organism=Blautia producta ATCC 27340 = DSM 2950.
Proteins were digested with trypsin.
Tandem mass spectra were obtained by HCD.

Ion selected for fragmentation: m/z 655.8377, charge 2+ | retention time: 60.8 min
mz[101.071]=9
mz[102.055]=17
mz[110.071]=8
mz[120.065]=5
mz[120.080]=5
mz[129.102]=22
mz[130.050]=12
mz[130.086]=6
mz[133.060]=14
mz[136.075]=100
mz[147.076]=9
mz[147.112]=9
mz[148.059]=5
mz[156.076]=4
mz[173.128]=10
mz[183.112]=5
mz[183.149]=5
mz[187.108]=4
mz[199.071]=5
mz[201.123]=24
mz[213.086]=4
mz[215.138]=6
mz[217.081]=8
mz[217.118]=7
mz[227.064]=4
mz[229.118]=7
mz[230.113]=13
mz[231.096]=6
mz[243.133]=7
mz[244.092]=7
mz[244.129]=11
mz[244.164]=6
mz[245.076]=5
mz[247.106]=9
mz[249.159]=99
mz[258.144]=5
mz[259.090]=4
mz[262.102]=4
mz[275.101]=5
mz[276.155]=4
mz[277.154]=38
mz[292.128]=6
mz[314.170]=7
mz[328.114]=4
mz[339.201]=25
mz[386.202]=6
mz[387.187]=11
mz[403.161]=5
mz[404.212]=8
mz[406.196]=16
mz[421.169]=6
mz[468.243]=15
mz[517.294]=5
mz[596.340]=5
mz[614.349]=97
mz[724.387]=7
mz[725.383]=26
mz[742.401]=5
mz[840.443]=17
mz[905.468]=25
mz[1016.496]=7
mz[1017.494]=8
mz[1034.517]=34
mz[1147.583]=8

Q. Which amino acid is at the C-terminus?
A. Residue: lysine (K).

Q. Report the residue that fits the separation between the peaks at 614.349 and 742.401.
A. Measured gap 128.052 versus residue mass 128.059: a match to glutamine (Q).

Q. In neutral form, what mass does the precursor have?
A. Take the m/z, subtract 1.00728, multiply what remains by 2, and you get 1309.661 Da.

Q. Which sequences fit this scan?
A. YLEYQPLQEK (high)

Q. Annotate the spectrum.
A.
* 101.071 = Imm-Q
* 102.055 = Imm-E
* 129.102 = y1-H2O
* 130.086 = y1-NH3
* 136.075 = Imm-Y
* 147.112 = y1
* 215.138 = internal LE-CO
* 243.133 = internal LE
* 249.159 = a2
* 258.144 = y2-H2O
* 276.155 = y2
* 277.154 = b2
* 292.128 = internal YQ
* 339.201 = internal QPL
* 386.202 = y3-H2O
* 387.187 = y3-NH3
* 403.161 = internal EYQ-H2O
* 404.212 = y3
* 406.196 = b3
* 421.169 = internal EYQ
* 468.243 = internal PLQE
* 517.294 = y4
* 596.340 = y5-H2O
* 614.349 = y5
* 725.383 = y6-NH3
* 742.401 = y6
* 905.468 = y7
* 1016.496 = y8-H2O
* 1017.494 = b8-H2O
* 1034.517 = y8

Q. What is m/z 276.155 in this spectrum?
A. m/z 276.155 is labelled y2, which refers to the last 2 residues (EK), charge 1+.

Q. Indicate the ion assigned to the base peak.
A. Assignment for m/z 136.075: Imm-Y, i.e. the immonium ion of tyrosine.

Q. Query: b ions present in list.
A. b2 and b3.